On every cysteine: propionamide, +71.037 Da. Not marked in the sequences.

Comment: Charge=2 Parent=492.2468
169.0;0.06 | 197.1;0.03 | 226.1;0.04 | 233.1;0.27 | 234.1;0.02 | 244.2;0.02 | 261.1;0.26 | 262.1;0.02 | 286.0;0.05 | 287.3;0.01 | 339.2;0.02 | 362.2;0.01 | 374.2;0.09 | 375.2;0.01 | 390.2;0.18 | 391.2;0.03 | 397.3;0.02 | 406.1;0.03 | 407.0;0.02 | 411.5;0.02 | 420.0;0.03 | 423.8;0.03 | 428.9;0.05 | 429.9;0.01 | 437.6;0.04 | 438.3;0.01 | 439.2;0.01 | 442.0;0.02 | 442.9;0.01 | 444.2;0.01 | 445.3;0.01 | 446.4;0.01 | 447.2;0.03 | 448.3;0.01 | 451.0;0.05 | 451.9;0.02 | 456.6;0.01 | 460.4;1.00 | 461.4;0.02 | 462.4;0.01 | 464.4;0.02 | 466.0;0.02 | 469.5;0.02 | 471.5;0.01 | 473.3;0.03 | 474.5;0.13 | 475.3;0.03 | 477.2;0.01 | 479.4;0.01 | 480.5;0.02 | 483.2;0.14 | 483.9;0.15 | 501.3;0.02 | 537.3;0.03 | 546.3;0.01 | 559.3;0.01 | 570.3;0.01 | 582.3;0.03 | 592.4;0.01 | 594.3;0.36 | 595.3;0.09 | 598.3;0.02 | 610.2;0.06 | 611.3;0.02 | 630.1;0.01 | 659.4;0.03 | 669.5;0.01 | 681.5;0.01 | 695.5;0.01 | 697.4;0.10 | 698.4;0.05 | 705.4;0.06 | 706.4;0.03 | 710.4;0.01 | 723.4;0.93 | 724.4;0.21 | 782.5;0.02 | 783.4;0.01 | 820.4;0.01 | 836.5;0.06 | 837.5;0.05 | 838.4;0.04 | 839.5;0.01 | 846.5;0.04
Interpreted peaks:
m/z 374.2: y3 +LNK
m/z 537.3: y4 +Y
m/z 594.3: y5 +G
m/z 723.4: y6 +E
m/z 836.5: y7 +I
m/z 390.2: b3 +M[Oxidation]IE
m/z 447.2: b4 +G
m/z 610.2: b5 +Y
m/z 233.1: a2
m/z 582.3: a5
m/z 261.1: y2 or b2
m/z 483.2: parent-H2O(2+)
m/z 375.2: y3 M+1
m/z 391.2: b3 M+1
m/z 595.3: y5 M+1
m/z 611.3: b5 M+1
m/z 724.4: y6 M+1
ID: M[Oxidation]IEGYLNK, 0.99
Formula: C43H70N10O14S
Calculated mass: 982.4794 Da
Error: -0.3 ppm
Backbone bonds with an ion: 5 of 7
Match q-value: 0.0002
Observed mass: 982.479 Da

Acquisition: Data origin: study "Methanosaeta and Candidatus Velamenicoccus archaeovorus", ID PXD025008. Conditions of this sample: run type: fraction series; organism: Methanosaeta and Candidatus Velamenicoccus archaeovorus (enrichment culture); material: cells; medium: methanogenic medium with limonene as carbon source; extract: 10 000 S pellet (10kS cells); fraction: gel slice 02. Peptides were generated by digestion with trypsin. Spectra from LTQ Orbitrap Velos, fragmentation method CID. Low-resolution MS/MS; allow 0.5 m/z on fragment masses.